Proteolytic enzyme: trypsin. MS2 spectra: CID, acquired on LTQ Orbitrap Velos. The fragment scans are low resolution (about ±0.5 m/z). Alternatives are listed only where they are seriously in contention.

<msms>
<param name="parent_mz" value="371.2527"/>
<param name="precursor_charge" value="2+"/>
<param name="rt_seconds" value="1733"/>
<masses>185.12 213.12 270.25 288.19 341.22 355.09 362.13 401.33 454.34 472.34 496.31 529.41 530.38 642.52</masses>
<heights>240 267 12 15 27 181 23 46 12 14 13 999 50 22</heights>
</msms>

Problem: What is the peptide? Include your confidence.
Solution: VIGAIIR (near certain, 98%)

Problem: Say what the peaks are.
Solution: 185.12: a2, 213.12: b2, 288.19: y2, 341.22: b4, 401.33: y3, 529.41: y5, 530.38: y5 M+1, 642.52: y6

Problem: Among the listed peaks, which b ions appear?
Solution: b2 and b4.